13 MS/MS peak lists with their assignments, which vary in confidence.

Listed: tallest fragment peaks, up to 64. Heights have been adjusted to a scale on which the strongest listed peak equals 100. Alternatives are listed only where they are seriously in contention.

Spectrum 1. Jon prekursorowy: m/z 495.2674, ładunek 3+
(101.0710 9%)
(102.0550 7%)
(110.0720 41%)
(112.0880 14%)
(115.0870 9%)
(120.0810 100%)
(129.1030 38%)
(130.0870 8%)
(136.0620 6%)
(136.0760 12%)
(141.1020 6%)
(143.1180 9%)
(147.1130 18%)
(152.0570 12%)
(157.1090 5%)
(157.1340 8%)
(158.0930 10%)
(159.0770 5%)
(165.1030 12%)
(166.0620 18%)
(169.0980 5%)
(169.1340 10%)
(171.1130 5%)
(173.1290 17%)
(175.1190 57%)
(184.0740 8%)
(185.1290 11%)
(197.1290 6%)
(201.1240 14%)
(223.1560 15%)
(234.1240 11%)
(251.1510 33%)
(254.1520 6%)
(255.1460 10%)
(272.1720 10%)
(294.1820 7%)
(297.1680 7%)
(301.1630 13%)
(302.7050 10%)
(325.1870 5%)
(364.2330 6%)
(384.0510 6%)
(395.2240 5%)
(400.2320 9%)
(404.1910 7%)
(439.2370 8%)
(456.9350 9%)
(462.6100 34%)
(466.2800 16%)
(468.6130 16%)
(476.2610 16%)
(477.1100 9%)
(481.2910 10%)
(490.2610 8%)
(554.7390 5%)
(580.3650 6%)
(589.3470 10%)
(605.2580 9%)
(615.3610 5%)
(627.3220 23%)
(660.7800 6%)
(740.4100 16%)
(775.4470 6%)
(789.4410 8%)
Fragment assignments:
- y1 +R, 175.1190
- y2 +P, 272.1720
- y4 +PP, 466.2800
- y1-H2O, 157.1090
- y1-NH3, 158.0930
- y2-NH3, 255.1460
- y7-NH3, 789.4410
- y7-NH3++, 395.2240
- y12-H3PO4++, 615.3610
- b3-H3PO4, 297.1680
- b5-H3PO4, 481.2910
- b6-H3PO4, 580.3650
- prec-H3PO4+++, 462.6100
- immonium R-NH3, 112.0880
Candidates, best first: {"RAS[Phospho]LAVPSRPPPR": "high"}
Backbone bonds with an ion: 3 of 12

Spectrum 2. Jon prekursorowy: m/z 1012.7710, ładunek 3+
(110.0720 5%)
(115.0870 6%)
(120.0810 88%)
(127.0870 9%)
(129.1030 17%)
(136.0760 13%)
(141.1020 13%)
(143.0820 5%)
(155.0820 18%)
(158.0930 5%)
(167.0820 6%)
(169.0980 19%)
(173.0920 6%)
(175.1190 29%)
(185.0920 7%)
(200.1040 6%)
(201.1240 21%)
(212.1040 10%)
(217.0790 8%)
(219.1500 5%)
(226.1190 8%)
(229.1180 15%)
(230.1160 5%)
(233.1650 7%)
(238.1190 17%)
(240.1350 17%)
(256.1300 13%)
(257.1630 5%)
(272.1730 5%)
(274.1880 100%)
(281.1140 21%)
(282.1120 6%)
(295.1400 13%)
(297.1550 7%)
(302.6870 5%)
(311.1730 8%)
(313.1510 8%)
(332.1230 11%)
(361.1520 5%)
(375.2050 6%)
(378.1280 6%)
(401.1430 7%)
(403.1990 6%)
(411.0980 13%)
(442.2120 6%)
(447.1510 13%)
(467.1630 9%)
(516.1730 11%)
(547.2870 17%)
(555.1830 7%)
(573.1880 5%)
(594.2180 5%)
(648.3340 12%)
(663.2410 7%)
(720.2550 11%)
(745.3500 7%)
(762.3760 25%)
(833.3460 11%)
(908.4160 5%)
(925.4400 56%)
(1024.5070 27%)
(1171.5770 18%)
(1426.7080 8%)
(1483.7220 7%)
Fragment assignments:
- y1 +R, 175.1190
- y2 +V, 274.1880
- y5 +GTD, 547.2870
- y6 +T, 648.3340
- y7 +N, 762.3760
- y8 +Y, 925.4400
- y9 +V, 1024.5070
- y10 +F, 1171.5770
- y13 +PGT, 1426.7080
- y14 +G, 1483.7220
- y1-NH3, 158.0930
- y2-NH3, 257.1630
- y7-NH3, 745.3500
- y8-NH3, 908.4160
- b4-H2O, 361.1520
- internal-GP-CO, 127.0870
- internal-GP, 155.0820
- internal-TA, 173.0920
- internal-GPG, 212.1040
- internal-AGP, 226.1190
- internal-TAG, 230.1160
- internal-PGT-H2O, 238.1190
- internal-PGT, 256.1300
- internal-GPGT, 313.1510
- internal-FDD, 378.1280
- internal-PGTF, 403.1990
- immonium F, 120.0810
- immonium Y, 136.0760
Candidates, best first: {"GSSFDDFLS[Phospho]EDTTAGPGTFVYNTGTDVR": "very low", "GSS[Phospho]FDDFLSEDTTAGPGTFVYNTGTDVR": "very low", "GS[Phospho]SFDDFLSEDTTAGPGTFVYNTGTDVR": "very low", "GSSFDDFLSEDT[Phospho]TAGPGTFVYNTGTDVR": "very low"}
The site of the modification is ambiguous.

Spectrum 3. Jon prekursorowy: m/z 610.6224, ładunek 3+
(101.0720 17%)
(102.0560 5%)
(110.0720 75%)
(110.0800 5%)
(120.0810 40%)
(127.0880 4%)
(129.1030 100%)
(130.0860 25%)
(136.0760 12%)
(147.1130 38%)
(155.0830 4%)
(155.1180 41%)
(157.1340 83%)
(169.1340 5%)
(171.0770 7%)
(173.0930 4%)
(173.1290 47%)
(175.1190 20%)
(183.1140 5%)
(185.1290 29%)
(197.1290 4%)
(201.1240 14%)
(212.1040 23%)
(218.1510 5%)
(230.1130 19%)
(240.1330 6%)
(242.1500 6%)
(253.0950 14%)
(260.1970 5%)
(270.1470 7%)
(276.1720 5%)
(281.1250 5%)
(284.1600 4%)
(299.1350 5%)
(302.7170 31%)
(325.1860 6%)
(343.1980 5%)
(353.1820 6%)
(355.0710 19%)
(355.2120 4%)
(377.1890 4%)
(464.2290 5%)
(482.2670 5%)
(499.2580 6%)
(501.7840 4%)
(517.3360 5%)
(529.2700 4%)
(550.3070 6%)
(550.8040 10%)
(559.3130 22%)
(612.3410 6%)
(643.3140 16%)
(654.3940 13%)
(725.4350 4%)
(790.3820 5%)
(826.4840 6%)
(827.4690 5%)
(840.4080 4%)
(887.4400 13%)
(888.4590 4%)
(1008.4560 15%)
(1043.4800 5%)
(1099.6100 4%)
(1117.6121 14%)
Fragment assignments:
- y1 +K, 147.1130
- y2 +A, 218.1510
- y3 +H, 355.2120
- y5 +SS, 529.2700
- y7 +GG, 643.3140
- y8 +F, 790.3820
- y9 +P, 887.4400
- b2 +AL, 185.1290
- b3 +G, 242.1500
- b4 +T, 343.1980
- y1-H2O, 129.1030
- y1-NH3, 130.0860
- y2-NH3, 201.1240
- y11-H3PO4, 1043.4800
- b4-H2O, 325.1860
- a2, 157.1340
- internal-GTA-H2O, 212.1040
- internal-GTA, 230.1130
- immonium H, 110.0720
- immonium F, 120.0810
Candidates, best first: {"ALGTAFKSS[Phospho]PFGGSSHAK": "medium", "ALGTAFKS[Phospho]SPFGGSSHAK": "very low"}
The site of the modification is ambiguous.

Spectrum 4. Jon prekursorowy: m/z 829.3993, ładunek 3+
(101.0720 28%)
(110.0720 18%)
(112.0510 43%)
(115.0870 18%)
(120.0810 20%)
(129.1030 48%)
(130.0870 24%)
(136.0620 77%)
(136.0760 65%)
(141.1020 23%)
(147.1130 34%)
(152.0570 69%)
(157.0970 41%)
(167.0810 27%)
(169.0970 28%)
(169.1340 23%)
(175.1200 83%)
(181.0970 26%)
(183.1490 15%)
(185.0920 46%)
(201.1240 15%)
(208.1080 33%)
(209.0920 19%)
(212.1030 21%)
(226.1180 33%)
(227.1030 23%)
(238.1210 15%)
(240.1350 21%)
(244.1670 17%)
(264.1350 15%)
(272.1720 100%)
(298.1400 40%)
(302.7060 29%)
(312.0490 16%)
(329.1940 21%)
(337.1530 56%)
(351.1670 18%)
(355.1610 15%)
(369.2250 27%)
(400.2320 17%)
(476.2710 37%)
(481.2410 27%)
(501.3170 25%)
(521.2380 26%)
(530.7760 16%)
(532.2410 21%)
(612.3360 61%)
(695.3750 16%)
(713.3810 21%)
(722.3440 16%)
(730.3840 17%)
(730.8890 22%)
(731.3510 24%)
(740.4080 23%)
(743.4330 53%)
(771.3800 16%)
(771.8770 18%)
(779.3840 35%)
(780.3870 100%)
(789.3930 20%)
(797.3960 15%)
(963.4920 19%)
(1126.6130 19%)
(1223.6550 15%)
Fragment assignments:
- y1 +K, 147.1130
- y4 +SLE, 476.2710
- y7 +PAV, 743.4330
- y11, 1126.6130
- y12 +P, 1223.6550
- y12++, 612.3360
- y14++ +TT, 713.3810
- b2 +QP, 226.1180
- y1-H2O, 129.1030
- y1-NH3, 130.0870
- b2-H2O, 208.1080
- b2-NH3, 209.0920
- b3-NH3, 337.1530
- b5-NH3, 521.2380
- a1, 101.0720
- internal-PPSAQ, 481.2410
Candidates, best first: {"QPQPSST[Phospho]APSTTPPSAQPAVSLEK": "very low", "QPQPSS[Phospho]TAPSTTPPSAQPAVSLEK": "very low", "QPQPSSTAPS[Phospho]TTPPSAQPAVSLEK": "very low", "QPQPSSTAPSTT[Phospho]PPSAQPAVSLEK": "very low"}
The site of the modification is ambiguous.

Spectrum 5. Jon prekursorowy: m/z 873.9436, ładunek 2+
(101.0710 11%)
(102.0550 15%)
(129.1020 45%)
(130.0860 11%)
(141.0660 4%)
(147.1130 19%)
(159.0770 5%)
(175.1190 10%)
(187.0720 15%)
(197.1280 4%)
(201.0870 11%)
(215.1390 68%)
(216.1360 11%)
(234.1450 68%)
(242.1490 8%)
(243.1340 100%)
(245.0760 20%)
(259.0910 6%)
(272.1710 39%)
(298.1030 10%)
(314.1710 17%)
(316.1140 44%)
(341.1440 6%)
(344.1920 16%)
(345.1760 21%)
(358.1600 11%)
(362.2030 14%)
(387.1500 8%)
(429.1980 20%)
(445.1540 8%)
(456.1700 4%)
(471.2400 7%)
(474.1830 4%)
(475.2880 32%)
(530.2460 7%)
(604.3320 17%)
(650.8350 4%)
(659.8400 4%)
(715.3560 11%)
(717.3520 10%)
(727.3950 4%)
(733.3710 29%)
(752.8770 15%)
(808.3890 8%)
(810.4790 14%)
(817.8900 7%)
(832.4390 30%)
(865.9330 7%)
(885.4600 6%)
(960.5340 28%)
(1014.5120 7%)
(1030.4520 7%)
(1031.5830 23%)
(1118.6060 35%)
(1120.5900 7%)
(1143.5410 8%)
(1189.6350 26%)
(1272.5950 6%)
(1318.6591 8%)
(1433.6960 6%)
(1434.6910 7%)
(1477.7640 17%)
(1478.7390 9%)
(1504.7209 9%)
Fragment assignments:
- y1 +K, 147.1130
- y2 +S, 234.1450
- y3 +Q, 362.2030
- y4 +L, 475.2880
- y5 +E, 604.3320
- y6 +E, 733.3710
- y7 +V, 832.4390
- y8 +K, 960.5340
- y9 +A, 1031.5830
- y10 +S, 1118.6060
- y11 +A, 1189.6350
- y12++ +E, 659.8400
- y13 +D, 1433.6960
- y13++, 717.3520
- y14++ +A, 752.8770
- b2 +LE, 243.1340
- b3 +A, 314.1710
- b4 +D, 429.1980
- b10, 1014.5120
- b11 +E, 1143.5410
- b12 +E, 1272.5950
- y1-H2O, 129.1020
- y1-NH3, 130.0860
- y2-H2O, 216.1360
- y3-H2O, 344.1920
- y3-NH3, 345.1760
- y6-H2O, 715.3560
- y12-H2O++, 650.8350
- y15-H2O++, 808.3890
- a2, 215.1390
- internal-AS-H2O, 141.0660
- internal-AS, 159.0770
- internal-AD, 187.0720
- internal-EA, 201.0870
- internal-LQ, 242.1490
- internal-DE, 245.0760
- internal-EE, 259.0910
- internal-EAD-H2O, 298.1030
- internal-EAD, 316.1140
- internal-VEE, 358.1600
- internal-ADEA, 387.1500
- internal-EADE, 445.1540
- immonium Q, 101.0710
- immonium E, 102.0550
- y13 isotope, 1434.6910
Candidates, best first: {"LEADEASAKVEELQSK": "high"}
Backbone bonds with an ion: 14 of 15

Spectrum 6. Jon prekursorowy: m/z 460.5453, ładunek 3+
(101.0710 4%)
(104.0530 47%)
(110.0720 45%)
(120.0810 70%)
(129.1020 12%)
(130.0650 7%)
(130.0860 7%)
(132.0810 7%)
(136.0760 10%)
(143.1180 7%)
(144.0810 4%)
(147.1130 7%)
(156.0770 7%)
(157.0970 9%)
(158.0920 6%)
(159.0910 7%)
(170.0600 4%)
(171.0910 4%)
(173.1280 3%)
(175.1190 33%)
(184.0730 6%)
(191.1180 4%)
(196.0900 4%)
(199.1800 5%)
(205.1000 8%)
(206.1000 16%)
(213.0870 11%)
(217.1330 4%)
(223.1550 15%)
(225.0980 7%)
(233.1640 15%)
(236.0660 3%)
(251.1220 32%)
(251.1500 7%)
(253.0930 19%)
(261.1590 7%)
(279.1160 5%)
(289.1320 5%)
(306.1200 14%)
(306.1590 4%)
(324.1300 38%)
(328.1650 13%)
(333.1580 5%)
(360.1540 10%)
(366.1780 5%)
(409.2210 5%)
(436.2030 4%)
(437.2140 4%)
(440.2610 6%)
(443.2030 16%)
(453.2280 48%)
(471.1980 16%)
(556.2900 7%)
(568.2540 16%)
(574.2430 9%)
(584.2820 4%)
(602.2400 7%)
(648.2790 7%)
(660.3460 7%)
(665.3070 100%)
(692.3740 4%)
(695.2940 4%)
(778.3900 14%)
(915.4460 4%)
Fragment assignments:
- y1 +R, 175.1190
- y2 +M, 306.1590
- y3 +F, 453.2280
- y4 +D, 568.2540
- y5 +P, 665.3070
- y5++, 333.1580
- y6 +I, 778.3900
- y7 +H, 915.4460
- b2 +MF, 279.1160
- b5 +ADH, 602.2400
- y1-NH3, 158.0920
- y2-NH3, 289.1320
- y3-NH3, 436.2030
- y5-NH3, 648.2790
- a2, 251.1220
- a5, 574.2430
- internal-PD, 213.0870
- internal-HI-CO, 223.1550
- internal-DH-CO, 225.0980
- internal-HI, 251.1500
- internal-DH, 253.0930
- internal-ADH, 324.1300
- internal-PDF, 360.1540
- internal-DHI, 366.1780
- internal-ADHI, 437.2140
- internal-FADH, 471.1980
- immonium M, 104.0530
- immonium H, 110.0720
- immonium F, 120.0810
Candidates, best first: {"MFADHIPDFMR": "high"}
Backbone bonds with an ion: 8 of 10

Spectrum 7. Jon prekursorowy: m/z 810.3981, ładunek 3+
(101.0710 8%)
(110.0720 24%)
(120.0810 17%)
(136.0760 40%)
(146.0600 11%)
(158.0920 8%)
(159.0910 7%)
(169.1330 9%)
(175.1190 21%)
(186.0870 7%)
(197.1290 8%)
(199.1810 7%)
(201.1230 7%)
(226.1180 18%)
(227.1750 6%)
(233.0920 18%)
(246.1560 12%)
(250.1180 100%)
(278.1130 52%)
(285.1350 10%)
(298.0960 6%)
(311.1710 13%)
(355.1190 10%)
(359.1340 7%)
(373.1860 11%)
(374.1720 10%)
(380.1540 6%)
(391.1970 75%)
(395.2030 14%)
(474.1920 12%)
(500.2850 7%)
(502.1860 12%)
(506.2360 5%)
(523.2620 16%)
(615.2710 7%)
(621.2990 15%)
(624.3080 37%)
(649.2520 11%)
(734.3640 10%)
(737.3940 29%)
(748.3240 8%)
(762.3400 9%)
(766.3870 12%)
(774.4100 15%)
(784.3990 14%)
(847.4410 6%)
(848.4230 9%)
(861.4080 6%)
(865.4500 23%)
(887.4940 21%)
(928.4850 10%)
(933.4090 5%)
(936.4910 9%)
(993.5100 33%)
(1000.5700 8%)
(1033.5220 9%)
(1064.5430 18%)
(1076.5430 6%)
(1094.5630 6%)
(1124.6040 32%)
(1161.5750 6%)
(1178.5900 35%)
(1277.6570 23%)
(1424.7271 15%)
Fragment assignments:
- y1 +R, 175.1190
- y3 +GY, 395.2030
- y4 +Q, 523.2620
- y5 +T, 624.3080
- y6 +L, 737.3940
- y7 +Q, 865.4500
- y8 +A, 936.4910
- y9 +G, 993.5100
- y10 +A, 1064.5430
- y11 +N, 1178.5900
- y12 +V, 1277.6570
- y13 +F, 1424.7271
- y15++ +C[Carbamidomethyl]H, 861.4080
- y19++, 1076.5430
- b2 +NY, 278.1130
- b3 +L, 391.1970
- y1-NH3, 158.0920
- y4-NH3, 506.2360
- y7-H2O, 847.4410
- y7-NH3, 848.4230
- b3-H2O, 373.1860
- b3-NH3, 374.1720
- a2, 250.1180
- internal-NA, 186.0870
- internal-LL-CO, 199.1810
- internal-LL, 227.1750
- internal-HF, 285.1350
- internal-C[Carbamidomethyl]H, 298.0960
- internal-GC[Carbamidomethyl]H, 355.1190
- internal-FGC[Carbamidomethyl]H, 502.1860
- immonium Q, 101.0710
- immonium H, 110.0720
- immonium F, 120.0810
- immonium Y, 136.0760
Candidates, best first: {"NYLLFGC[Carbamidomethyl]HFVNAGAQLTQGYR": "high"}
Backbone bonds with an ion: 15 of 20

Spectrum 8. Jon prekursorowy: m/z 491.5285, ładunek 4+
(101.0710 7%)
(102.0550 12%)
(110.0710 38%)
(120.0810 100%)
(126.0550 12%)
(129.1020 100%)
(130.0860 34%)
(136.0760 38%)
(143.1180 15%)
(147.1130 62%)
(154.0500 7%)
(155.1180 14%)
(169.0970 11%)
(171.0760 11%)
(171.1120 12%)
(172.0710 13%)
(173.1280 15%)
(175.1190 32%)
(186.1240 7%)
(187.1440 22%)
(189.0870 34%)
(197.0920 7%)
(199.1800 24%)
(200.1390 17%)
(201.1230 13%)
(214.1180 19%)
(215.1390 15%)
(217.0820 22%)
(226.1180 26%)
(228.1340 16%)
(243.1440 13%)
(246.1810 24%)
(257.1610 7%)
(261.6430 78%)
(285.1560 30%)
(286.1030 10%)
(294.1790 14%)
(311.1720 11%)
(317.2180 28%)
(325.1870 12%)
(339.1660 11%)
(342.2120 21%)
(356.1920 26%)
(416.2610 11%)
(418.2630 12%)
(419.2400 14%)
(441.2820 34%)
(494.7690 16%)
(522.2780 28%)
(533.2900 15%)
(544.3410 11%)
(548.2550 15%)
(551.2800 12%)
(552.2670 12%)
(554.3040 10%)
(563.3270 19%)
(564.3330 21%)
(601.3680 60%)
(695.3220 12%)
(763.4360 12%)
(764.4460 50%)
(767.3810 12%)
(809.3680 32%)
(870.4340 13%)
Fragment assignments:
- y1 +K, 147.1130
- y2 +V, 246.1810
- y3 +A, 317.2180
- y5 +NI, 544.3410
- y6 +G, 601.3680
- b2 +VN, 214.1180
- b3 +K, 342.2120
- b4 +V, 441.2820
- b9+++, 311.1720
- b10++ +G, 494.7690
- y1-H2O, 129.1020
- y1-NH3, 130.0860
- b2-NH3, 197.0920
- b3-NH3, 325.1870
- a2, 186.1240
- internal-NIG, 285.1560
- internal-GNIA, 356.1920
- internal-PAHGQG, 548.2550
- immonium Q, 101.0710
- immonium H, 110.0710
- immonium F, 120.0810
Candidates, best first: {"VNKVPAHGQGFNIGNIAVK": "high"}
Backbone bonds with an ion: 10 of 18

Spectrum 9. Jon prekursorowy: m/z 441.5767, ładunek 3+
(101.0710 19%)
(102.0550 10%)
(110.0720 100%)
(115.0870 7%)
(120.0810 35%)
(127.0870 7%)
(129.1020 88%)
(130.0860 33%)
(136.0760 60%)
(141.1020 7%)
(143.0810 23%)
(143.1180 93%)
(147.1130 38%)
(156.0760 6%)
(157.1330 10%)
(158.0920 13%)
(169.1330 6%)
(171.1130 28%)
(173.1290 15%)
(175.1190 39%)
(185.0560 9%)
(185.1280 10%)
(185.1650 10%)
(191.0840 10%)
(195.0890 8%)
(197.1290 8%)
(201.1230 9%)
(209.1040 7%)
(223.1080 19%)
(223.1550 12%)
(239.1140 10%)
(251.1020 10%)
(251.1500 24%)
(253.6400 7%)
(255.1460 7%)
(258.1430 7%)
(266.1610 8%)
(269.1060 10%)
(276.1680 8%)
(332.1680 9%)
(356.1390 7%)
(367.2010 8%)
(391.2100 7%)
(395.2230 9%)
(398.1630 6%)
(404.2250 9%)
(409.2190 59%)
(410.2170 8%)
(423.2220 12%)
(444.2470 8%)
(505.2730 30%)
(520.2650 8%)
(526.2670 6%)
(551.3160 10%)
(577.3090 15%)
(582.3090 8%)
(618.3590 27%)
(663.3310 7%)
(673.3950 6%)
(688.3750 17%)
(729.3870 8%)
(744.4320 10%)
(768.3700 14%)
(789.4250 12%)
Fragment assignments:
- y1 +K, 147.1130
- y3 +FE, 423.2220
- y4 +K, 551.3160
- y4++, 276.1680
- y5 +H, 688.3750
- y6 +T, 789.4250
- y6++, 395.2230
- y8++ +SY, 520.2650
- b2 +AV, 171.1130
- y1-H2O, 129.1020
- y1-NH3, 130.0860
- y2-H2O, 258.1430
- a2, 143.1180
- internal-LS-CO, 173.1290
- internal-LS, 201.1230
- internal-SY-CO, 223.1080
- internal-TH, 239.1140
- internal-SY, 251.1020
- internal-HK, 266.1610
- immonium E, 102.0550
- immonium H, 110.0720
- immonium F, 120.0810
- immonium Y, 136.0760
Candidates, best first: {"AVLSYTHKFEK": "fairly high"}
Backbone bonds with an ion: 7 of 10
Likely co-fragmented peptide: HLTGPAQLTQTR/3 at m/z 441.58, with y1 175.1190, b2 251.1500, y3 404.2250, b4 409.2190, y4 505.2730, b6 577.3090, y5 618.3590

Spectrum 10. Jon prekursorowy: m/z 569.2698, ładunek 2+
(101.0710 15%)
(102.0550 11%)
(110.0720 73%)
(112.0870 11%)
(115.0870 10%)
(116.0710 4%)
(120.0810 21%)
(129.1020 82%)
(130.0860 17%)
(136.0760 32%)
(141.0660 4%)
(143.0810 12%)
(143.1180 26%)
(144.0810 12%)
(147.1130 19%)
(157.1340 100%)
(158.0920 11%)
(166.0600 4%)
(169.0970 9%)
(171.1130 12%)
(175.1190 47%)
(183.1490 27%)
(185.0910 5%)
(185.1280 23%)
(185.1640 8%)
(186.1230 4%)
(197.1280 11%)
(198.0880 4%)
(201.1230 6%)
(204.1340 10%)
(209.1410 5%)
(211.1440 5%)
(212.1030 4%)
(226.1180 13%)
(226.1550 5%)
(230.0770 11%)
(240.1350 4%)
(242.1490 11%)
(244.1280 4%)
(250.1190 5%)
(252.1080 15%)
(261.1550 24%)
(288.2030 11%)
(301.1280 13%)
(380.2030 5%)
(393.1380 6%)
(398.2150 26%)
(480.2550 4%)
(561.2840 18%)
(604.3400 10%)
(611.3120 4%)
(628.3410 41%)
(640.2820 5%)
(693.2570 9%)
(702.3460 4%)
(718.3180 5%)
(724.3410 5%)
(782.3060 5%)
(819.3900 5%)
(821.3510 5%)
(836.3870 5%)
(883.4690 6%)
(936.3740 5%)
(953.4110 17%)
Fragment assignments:
- y1 +K, 147.1130
- y2 +N, 261.1550
- y3 +H, 398.2150
- y4 +Y, 561.2840
- y5 +Y, 724.3410
- y7 +DN, 953.4110
- b2 +AL, 185.1280
- y1-H2O, 129.1020
- y1-NH3, 130.0860
- y2-NH3, 244.1280
- y3-H2O, 380.2030
- y6-NH3, 821.3510
- a2, 157.1340
- internal-DNY, 393.1380
- immonium H, 110.0720
- immonium Y, 136.0760
Candidates, best first: {"ALDNYYHNK": "high"}
Backbone bonds with an ion: 6 of 8

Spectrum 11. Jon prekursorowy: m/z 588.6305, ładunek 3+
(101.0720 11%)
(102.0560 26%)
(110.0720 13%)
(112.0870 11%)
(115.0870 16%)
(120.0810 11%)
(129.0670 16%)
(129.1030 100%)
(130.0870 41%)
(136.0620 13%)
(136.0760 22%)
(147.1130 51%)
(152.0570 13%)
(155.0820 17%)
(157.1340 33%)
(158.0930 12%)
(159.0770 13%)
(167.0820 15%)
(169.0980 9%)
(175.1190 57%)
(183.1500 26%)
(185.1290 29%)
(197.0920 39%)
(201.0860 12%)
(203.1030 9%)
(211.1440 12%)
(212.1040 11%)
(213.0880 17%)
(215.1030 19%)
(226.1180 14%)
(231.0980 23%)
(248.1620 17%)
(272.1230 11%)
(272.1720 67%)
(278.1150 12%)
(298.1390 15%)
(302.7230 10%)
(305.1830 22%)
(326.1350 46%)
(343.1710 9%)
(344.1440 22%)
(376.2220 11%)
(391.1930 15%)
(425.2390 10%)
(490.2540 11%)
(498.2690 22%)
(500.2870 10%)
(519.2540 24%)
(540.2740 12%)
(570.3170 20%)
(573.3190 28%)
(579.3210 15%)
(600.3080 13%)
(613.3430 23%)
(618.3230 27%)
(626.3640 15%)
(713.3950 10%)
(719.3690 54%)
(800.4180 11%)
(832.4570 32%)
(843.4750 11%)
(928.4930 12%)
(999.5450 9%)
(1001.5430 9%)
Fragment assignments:
- y1 +R, 175.1190
- y2 +P, 272.1720
- y4 +PE, 498.2690
- y5 +K, 626.3640
- y8++ +PYI, 500.2870
- b2 +LA, 185.1290
- y1-NH3, 158.0930
- y10-H3PO4++, 570.3170
- a2, 157.1340
- internal-AEA, 272.1230
- immonium E, 102.0560
- immonium R-NH3, 112.0870
- immonium Y, 136.0760
Candidates, best first: {"LAEAAAAS[Phospho]PYIKPEPR": "fairly high"}
Backbone bonds with an ion: 6 of 15

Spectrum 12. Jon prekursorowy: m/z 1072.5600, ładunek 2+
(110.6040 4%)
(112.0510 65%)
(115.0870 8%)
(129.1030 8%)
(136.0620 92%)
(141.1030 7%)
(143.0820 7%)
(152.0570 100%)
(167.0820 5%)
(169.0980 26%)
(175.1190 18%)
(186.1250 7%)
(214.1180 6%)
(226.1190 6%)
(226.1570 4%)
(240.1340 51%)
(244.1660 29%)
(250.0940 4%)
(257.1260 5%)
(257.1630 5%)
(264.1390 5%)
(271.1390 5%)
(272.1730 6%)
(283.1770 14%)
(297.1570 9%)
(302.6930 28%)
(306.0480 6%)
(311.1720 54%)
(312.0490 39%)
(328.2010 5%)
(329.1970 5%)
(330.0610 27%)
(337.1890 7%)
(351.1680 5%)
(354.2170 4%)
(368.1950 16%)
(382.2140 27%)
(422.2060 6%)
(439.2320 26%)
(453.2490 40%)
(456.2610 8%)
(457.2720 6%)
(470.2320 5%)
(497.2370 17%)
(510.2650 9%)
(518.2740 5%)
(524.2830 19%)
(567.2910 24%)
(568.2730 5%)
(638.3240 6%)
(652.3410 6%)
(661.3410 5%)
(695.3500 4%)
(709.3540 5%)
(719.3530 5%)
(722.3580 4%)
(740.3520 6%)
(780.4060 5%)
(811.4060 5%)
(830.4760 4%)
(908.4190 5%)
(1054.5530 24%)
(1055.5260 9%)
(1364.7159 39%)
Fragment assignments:
- y2 +PK, 244.1660
- y5 +AAA, 457.2720
- y11, 1054.5530
- y15, 1364.7159
- b2 +AA, 143.0820
- b3 +A, 214.1180
- b4 +P, 311.1720
- b5 +A, 382.2140
- b6 +A, 453.2490
- b7 +A, 524.2830
- b8 +Q, 652.3410
- b9 +Q, 780.4060
- y1-H2O, 129.1030
- y2-H2O, 226.1570
- a2, 115.0870
- a3, 186.1250
- a4, 283.1770
- a5, 354.2170
- internal-AAP, 240.1340
- internal-AAQ, 271.1390
- internal-QPA, 297.1570
- internal-QPAA, 368.1950
- internal-PAAAQ, 439.2320
- internal-PQAAE, 497.2370
- internal-PAAAQQ, 567.2910
Candidates, best first: {"AAAPAAAQQPAAAPQAAETAAAPK": "fairly high"}
Backbone bonds with an ion: 11 of 23

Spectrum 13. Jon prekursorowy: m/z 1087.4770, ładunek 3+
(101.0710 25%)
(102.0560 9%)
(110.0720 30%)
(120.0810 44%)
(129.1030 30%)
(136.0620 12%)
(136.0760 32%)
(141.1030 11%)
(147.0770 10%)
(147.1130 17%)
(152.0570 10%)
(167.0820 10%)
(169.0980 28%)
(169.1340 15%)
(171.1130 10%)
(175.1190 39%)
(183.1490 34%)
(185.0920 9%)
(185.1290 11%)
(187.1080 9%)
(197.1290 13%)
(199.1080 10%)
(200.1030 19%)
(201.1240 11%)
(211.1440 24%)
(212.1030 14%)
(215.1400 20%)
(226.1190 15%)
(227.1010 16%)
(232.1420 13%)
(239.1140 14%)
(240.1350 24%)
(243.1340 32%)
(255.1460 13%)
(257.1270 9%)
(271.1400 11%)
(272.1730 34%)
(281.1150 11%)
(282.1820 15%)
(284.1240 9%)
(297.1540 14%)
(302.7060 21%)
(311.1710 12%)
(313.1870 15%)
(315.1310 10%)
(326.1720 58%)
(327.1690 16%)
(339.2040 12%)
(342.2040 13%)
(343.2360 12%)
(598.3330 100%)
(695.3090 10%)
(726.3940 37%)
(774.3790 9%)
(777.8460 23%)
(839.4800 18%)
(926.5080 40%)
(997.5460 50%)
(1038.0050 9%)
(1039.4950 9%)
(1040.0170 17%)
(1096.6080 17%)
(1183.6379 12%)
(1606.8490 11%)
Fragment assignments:
- y1 +R, 175.1190
- y2 +P, 272.1730
- y6, 598.3330
- y7 +Q, 726.3940
- y8 +L, 839.4800
- y9 +S, 926.5080
- y10 +A, 997.5460
- y11 +V, 1096.6080
- y12 +S, 1183.6379
- b2 +LA, 185.1290
- b3 +Q, 313.1870
- b7, 774.3790
- y2-NH3, 255.1460
- internal-AQA, 271.1400
- internal-QPA, 297.1540
- internal-QAD, 315.1310
- internal-DPL, 326.1720
- internal-PASA, 327.1690
- internal-LQP, 339.2040
- immonium Q, 101.0710
- immonium F, 120.0810
- immonium Y, 136.0760
Candidates, best first: {"LAQADQFSDDSDTDPLDY[Phospho]SVASLQPASAPR": "low", "LAQADQFS[Phospho]DDSDTDPLDYSVASLQPASAPR": "very low", "LAQADQFSDDS[Phospho]DTDPLDYSVASLQPASAPR": "very low", "LAQADQFSDDSDT[Phospho]DPLDYSVASLQPASAPR": "very low"}
The site of the modification is ambiguous.

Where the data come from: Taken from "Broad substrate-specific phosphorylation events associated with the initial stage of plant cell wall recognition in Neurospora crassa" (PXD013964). The sample derives from Neurospora crassa. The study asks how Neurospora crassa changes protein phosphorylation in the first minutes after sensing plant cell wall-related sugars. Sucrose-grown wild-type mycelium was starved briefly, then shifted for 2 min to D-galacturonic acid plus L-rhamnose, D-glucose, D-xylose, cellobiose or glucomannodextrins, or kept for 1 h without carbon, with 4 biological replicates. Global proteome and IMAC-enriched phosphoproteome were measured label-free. For digestion, trypsin was used. Data were collected on Q Exactive.